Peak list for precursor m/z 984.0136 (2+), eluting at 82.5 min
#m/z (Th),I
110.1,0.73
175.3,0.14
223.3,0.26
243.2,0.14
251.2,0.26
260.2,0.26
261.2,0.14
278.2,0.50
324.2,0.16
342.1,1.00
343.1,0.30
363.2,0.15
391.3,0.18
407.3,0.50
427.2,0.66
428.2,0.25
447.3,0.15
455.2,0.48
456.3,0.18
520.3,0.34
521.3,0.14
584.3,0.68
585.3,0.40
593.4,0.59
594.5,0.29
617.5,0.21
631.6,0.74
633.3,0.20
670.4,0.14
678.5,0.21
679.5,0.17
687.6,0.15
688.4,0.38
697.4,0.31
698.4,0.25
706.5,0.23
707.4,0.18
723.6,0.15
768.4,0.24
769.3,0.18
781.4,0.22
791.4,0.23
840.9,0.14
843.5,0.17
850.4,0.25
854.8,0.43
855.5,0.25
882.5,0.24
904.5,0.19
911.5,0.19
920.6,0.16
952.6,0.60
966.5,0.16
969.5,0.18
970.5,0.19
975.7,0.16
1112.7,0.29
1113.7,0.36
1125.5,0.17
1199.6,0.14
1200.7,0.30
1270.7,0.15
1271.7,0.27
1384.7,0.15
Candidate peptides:
  M(+15.99)GHIELASPTAHIWFLK (prob. 0.99)
Calculated mass: 1966.0135 Da
Error: -0.4 ppm
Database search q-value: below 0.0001
Stretches of unproven order: M1-H3, T10-A11, L16-K17
Interpreted peaks: 110.1 immonium H | 243.2 y2-NH3+ | 260.2 y2+ | 324.2 b3-H2O+ | 342.1 b3+ | 407.3 y3+ | 427.2 a4+ | 455.2 b4+ | 456.3 b4+ iso1 | 584.3 b5+ | 593.4 y4+ | 594.5 y4+ iso1 | 697.4 b6+ | 706.5 y5+ | 768.4 b7+ | 843.5 y6+ | 855.5 b8+ | 952.6 b9+ | 1112.7 y9+ | 1199.6 y10+ | 1270.7 y11+

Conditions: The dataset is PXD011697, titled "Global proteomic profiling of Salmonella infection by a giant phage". Sample conditions: organism: Salmonella enterica serovar Typhimurium; material: cells; medium: M9CA medium with glucose. The protease here was trypsin. The instrument in this experiment was Orbitrap Fusion Lumos. Fragment tolerance: 0.5 m/z.